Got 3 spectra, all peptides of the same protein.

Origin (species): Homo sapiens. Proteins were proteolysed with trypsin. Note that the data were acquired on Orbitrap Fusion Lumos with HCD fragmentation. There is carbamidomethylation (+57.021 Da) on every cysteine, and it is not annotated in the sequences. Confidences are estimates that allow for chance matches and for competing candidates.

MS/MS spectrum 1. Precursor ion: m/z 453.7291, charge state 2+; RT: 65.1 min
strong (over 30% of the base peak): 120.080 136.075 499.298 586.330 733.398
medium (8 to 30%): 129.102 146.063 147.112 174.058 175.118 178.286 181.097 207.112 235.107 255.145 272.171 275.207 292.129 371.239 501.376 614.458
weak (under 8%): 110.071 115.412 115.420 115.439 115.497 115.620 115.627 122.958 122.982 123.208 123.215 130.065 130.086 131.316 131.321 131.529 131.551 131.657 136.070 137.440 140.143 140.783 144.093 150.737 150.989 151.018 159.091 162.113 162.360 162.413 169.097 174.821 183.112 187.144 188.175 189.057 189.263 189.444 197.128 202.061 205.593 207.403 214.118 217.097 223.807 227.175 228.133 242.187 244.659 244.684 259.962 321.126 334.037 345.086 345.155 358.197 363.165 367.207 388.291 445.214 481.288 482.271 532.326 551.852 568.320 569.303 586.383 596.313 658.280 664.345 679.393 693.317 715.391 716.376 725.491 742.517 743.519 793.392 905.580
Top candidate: [Acetyl]-MFSQVPR (0.99)
Fragment assignments: imm. F 120.080 | a1 146.063 | b1 174.058 | y1 175.118 | int VP 197.128 | int FS-28 207.112 | int FS-18 217.097 | int QV 228.133 | int FS 235.107 | y2-17 255.145 | y2 272.171 | b2 321.126 | int FSQ-18 345.155 | y6-18^2 358.197 | int FSQ 363.165 | y6^2 367.207 | y3 371.239 | parent-17^2 445.214 | y4-18 481.288 | y4-17 482.271 | y4 499.298 | y5-18 568.320 | y5-17 569.303 | y5 586.330 | y6-18 715.391 | y6-17 716.376 | y6 733.398

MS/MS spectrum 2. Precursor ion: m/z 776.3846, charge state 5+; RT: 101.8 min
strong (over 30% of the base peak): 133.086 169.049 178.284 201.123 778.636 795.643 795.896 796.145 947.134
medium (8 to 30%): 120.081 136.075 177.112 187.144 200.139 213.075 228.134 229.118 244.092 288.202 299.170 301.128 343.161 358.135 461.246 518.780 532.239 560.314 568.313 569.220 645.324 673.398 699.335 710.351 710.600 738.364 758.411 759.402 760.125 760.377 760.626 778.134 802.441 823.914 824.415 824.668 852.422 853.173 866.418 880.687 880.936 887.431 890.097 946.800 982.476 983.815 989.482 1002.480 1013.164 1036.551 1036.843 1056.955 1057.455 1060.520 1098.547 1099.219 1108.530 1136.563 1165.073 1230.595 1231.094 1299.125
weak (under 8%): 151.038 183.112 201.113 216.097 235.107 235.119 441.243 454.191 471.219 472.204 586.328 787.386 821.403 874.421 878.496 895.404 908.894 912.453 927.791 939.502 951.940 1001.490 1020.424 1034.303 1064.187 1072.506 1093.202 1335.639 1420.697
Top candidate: DLNENLAAAQGLAHMIMECDRLFEVPHELVAQSR (0.99)
Fragment assignments: imm. F 120.081 | a2 201.123 | b2 229.118 | int NLA 299.170 | b3 343.161 | int NEN 358.135 | b4-18 454.191 | y4 461.246 | int LNEN 471.219 | b4 472.204 | y9^2 518.780 | y5 560.314 | y10^2 568.313 | b5-17 569.220 | y6 673.398 | b6 699.335 | y7 802.441 | y21^3 866.418 | y22^3 890.097 | y23^3 927.791 | y8 939.502 | y24^3 946.800 | y24^3 iso1 947.134 | y25^3 989.482 | y26^3 1013.164 | y9 1036.551 | y27^3 1036.843 | y28^3 1060.520 | y18^2 1108.530 | y19^2 1165.073 | y20^2 1230.595 | y20^2 iso1 1231.094 | y21^2 1299.125

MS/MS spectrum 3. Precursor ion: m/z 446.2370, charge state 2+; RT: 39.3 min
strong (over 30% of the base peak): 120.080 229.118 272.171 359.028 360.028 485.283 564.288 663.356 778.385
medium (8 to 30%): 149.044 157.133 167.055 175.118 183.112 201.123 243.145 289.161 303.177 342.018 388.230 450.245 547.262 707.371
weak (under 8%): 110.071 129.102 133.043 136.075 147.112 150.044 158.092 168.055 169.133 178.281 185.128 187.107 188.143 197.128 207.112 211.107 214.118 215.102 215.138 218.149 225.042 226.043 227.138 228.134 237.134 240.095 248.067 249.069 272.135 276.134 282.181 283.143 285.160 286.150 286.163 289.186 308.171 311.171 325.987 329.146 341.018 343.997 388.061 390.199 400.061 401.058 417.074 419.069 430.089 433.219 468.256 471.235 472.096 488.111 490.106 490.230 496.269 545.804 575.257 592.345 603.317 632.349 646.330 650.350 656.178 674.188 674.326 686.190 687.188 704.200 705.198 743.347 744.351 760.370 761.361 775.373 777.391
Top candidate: LDVNFQR (0.99)
Fragment assignments: imm. F 120.080 | y1-17 158.092 | y1 175.118 | int DV-28 187.107 | a2 201.123 | b2-18 211.107 | int VN 214.118 | int DV 215.102 | b2 229.118 | int FQ 276.134 | y2-17 286.150 | y2 303.177 | int DVN 329.146 | y3-17 433.219 | y3 450.245 | y4-17 547.262 | y4 564.288 | y5-17 646.330 | y5 663.356 | y6-18 760.370 | y6-17 761.361 | y6 778.385

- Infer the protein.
  StAR-related lipid transfer protein 13 (STARD13, Q9Y3M8).

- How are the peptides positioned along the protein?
  MFSQVPR (1-7), LDVNFQR (121-127), DLNENLAAAQGLAHMIMECDRLFEVPHELVAQSR (846-879).

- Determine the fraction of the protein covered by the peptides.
  Coverage by residue: 48 of 1113 (4%).